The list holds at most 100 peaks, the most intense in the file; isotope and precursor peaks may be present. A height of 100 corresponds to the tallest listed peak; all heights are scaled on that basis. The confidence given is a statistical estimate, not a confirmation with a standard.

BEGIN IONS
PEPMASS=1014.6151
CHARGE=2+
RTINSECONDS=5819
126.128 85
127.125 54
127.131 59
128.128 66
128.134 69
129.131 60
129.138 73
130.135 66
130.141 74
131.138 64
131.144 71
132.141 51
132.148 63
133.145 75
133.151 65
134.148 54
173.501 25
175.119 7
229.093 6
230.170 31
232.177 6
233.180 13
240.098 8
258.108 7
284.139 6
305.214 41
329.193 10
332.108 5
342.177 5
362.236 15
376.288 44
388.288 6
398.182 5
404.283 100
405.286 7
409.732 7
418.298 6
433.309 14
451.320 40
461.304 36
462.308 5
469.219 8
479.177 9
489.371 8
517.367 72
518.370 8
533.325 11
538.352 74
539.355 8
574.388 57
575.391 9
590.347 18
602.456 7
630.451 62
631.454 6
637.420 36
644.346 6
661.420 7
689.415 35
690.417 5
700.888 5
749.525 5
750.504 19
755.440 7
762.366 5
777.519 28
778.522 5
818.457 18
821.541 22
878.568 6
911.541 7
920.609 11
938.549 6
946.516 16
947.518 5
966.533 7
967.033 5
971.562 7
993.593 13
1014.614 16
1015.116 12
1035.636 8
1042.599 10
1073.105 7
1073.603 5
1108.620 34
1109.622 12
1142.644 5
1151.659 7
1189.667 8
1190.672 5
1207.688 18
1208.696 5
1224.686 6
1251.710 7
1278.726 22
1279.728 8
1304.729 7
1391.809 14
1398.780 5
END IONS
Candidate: [+304.2071]-VLLFTDDVALVSK[+304.2071], 0.99
Theoretical neutral mass: 2027.2164 Da
Error: -0.4 ppm
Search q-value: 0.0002
Protein match: Vacuolar protein sorting 13 homolog C (Vps13c, A0A8I5ZMR7)
Species: Rattus norvegicus
Measured neutral mass: 2027.216 Da
Order taken from the database: none
Marked peaks:
| m/z | ion |
|---|---|
| 451.320 | y1 |
| 538.352 | y2 |
| 637.420 | y3 |
| 750.504 | y4 |
| 821.541 | y5 |
| 920.609 | y6 |
| 1035.636 | y7 |
| 1251.710 | y9 |
| 1398.780 | y10 |
| 404.283 | b1 |
| 517.367 | b2 |
| 630.451 | b3 |
| 777.519 | b4 |
| 878.568 | b5 |
| 993.593 | b6 |
| 1108.620 | b7 |
| 1207.688 | b8 |
| 1278.726 | b9 |
| 1391.809 | b10 |
| 433.309 | y1-H2O |
| 376.288 | a1 |
| 489.371 | a2 |
| 602.456 | a3 |
| 749.525 | a4 |
| 1014.614 | prec^2 |
| 332.108 | internal TDD |
| 479.177 | internal FTDD |
| 305.214 | whole tag |
| 126.128 | reporter ion |
| 127.125 | reporter ion |
| 127.131 | reporter ion |
| 128.128 | reporter ion |
| 128.134 | reporter ion |
| 129.131 | reporter ion |
| 129.138 | reporter ion |
| 130.135 | reporter ion |
| 130.141 | reporter ion |
| 131.138 | reporter ion |
| 131.144 | reporter ion |
| 132.141 | reporter ion |
| 132.148 | reporter ion |
| 133.145 | reporter ion |
| 133.151 | reporter ion |
| 134.148 | reporter ion |
| 405.286 | b1+i |
| 518.370 | b2+i |
| 539.355 | y2+i |
| 631.454 | b3+i |
| 778.522 | b4+i |
| 1015.116 | prec^2+i |
| 1109.622 | b7+i |
| 1208.696 | b8+i |
| 1279.728 | b9+i |

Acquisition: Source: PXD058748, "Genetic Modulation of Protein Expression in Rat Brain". Species: Rattus norvegicus. The sample: material: whole brain. Proteins were digested with trypsin. Data were collected with HCD fragmentation on Orbitrap Fusion.